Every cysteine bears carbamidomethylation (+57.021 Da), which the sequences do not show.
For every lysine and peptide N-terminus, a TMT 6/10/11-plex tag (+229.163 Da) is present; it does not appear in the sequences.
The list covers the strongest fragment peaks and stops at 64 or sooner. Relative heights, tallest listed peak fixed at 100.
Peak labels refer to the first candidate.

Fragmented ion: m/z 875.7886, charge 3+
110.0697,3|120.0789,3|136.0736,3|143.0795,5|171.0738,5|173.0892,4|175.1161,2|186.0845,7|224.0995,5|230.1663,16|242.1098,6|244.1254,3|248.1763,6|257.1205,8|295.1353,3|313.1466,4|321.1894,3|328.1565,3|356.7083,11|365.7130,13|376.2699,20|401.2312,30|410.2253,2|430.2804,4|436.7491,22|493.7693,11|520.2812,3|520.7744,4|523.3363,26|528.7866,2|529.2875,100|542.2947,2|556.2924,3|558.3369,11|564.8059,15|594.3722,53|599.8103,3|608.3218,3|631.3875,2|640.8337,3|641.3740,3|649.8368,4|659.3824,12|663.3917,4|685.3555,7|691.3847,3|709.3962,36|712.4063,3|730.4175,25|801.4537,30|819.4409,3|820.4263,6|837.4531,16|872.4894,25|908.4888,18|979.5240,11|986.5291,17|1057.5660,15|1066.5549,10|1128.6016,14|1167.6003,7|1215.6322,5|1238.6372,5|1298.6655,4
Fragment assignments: y1 at 376.2699, y2 at 523.3363, y3 at 594.3722, y4 at 709.3962, y5 at 837.4531, y6 at 908.4888, y7 at 979.5240, y8 at 1066.5549, y9 at 1167.6003, y10 at 1238.6372, b2 at 430.2804, b3 at 558.3369, b4 at 659.3824, b5 at 730.4175, b6 at 801.4537, b7 at 872.4894, b8 at 986.5291, b9 at 1057.5660, b10 at 1128.6016, b11 at 1215.6322, y4-H2O at 691.3847, b4-H2O at 641.3740, b5-H2O at 712.4063, b12-H2O at 1298.6655, a4 at 631.3875, int. AA at 143.0795, int. TA at 173.0892, int. AN at 186.0845, int. TAA at 244.1254, int. AAN at 257.1205, int. AAAN at 328.1565, Imm-F at 120.0789, cleaved tag at 230.1663
Sequences that fit:
1) TVQTAAANAASTAATSAAQN(deam)AFK - confident
Modified residues: deamidation on N20
Formula: C106[13C]8H187N29[15N]2O39
Calculated mass: 2624.3812 Da
Cleavages seen: 20 of 22
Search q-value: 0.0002
Protein: Secretory carrier-associated membrane protein 1 (Scamp1, Q8K021)
Species: Mus musculus
Neutral mass: 2624.344 Da
Order not fixed by the main ion series: T1-V2, T12-A13

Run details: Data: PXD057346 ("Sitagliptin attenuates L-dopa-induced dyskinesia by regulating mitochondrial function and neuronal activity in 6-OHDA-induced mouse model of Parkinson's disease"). The sample material stems from Mus musculus. Conditions of this sample: run type: fraction series; material: striatum; mixed conditions: vehicle + L-dopa and sitagliptin + L-dopa; fraction: fraction 01. Cleavage enzyme: trypsin. Peptides were fragmented with HCD and the spectra were recorded on Orbitrap Exploris 240.